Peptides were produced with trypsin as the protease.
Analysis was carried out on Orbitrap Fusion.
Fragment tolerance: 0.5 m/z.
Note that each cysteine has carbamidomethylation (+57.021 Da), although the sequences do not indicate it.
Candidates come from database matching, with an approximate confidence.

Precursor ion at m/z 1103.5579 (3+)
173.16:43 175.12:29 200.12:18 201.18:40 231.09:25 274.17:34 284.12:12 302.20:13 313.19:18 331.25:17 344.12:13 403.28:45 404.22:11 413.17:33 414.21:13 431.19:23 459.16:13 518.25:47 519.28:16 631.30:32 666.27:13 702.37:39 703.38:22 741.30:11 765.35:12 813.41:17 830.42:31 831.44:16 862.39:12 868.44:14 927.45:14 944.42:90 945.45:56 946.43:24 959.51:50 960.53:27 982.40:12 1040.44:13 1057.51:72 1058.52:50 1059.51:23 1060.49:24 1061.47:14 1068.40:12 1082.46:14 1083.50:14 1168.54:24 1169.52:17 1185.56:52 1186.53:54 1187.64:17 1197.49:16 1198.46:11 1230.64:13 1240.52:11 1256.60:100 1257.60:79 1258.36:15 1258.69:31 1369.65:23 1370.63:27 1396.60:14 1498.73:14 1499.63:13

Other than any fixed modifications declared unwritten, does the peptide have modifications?
Negative.

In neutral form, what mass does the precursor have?
Multiplying (m/z − 1.00728) by 3 gives a neutral mass of 3307.652 Da.

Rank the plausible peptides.
* SITELDSTEVAHQSLEAQIAQLNQAIDEVR [99%]

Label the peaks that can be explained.
173.16: a2, 175.12: y1, 201.18: b2, 274.17: y2, 284.12: b3-18, 302.20: b3, 403.28: y3, 404.22: y3 isotope, 413.17: b4-18, 414.21: b4-18 isotope, 431.19: b4, 518.25: y4, 519.28: y4 isotope, 631.30: y5, 702.37: y6, 703.38: y6 isotope, 813.41: y7-17, 830.42: y7, 831.44: y7 isotope, 862.39: b16-17^2 or b16-18^2, 927.45: y8-17, 944.42: y8, 945.45: y8 isotope, 1040.44: y9-17, 1057.51: y9, 1058.52: y9 isotope, 1082.46: y19^2, 1168.54: y10-17, 1169.52: y10-17 isotope, 1185.56: y10, 1240.52: b23^2, 1256.60: y11, 1257.60: y11 isotope, 1369.65: y12, 1396.60: b26^2, 1498.73: b14, 1499.63: b14 isotope

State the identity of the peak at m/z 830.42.
It is y7 at m/z 830.42: the last 7 residues (QAIDEVR), charge 1+.

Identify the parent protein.
Gas vesicle protein (Tery_2190, Q113A4), residues 54 to 83.